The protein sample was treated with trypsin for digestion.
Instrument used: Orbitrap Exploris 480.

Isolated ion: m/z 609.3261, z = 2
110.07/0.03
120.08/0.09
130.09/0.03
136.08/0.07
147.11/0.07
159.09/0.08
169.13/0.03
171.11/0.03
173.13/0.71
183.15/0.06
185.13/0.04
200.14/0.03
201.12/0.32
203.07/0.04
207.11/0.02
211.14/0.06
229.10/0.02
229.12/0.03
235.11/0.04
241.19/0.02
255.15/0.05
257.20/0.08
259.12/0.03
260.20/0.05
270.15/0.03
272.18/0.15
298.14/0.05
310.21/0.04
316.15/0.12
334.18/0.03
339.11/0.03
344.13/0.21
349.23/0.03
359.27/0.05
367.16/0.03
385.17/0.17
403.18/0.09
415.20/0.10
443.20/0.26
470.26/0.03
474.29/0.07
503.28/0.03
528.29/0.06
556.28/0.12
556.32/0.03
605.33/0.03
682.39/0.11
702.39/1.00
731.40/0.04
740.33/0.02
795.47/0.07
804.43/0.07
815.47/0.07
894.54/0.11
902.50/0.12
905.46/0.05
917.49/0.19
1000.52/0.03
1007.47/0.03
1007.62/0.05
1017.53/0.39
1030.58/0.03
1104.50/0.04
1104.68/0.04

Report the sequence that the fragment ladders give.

The precursor, m/z 609.3261 with charge state 2+, has neutral mass 1216.638 Da.

y ions, from the C-terminus, starting at water plus a proton (19.018):
y1 147.11: +128.09 = K
y2 260.20: +113.09 = L/I
y3 359.27: +99.07 = V
y4 474.29: +115.02 = D
y5 605.33: +131.04 = M
y6 702.39: +97.06 = P
y7 815.47: +113.08 = L/I
y8 902.50: +87.03 = S
y9 1017.53: +115.03 = D
MH+ - last y ion: 200.11 = a gap that could be L/I + S, or T + V

The b ladder begins at 1.007 (a proton) and is read from the N-terminus:
b2 201.12: +200.11 = a gap that could be L/I + S, or T + V
b3 316.15: +115.03 = D
b4 403.18: +87.03 = S

Partial sequence: (200.11 Da)DSLPMDVLK. Leu and Ile weigh the same, so both are written L.

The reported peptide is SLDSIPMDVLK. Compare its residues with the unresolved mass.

The gap of 200.11 is SL, calculated 200.116.
Peptide mass: 1216.637 Da (calculated).

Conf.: very strong
Ion assignments: 702.39 (y6) | 173.13 (a2) | 1017.53 (y9) | 201.12 (b2) | 443.20 (int. PMDV) | 344.13 (int. PMD) | 385.17 (b4-H2O) | 902.50 (y8) | 556.28 (int. PMDVL) | 316.15 (b3) | 403.18 (b4) | 815.47 (y7) | 474.29 (y4) | 147.11 (y1) | 211.14 (int. IP) | 183.15 (int. IP-CO) | 298.14 (b3-H2O) | 260.20 (y2) | 359.27 (y3) | 203.07 (int. DS) | 605.33 (y5) | 229.12 (int. LD) | 130.09 (y1-NH3) | 229.10 (int. PM)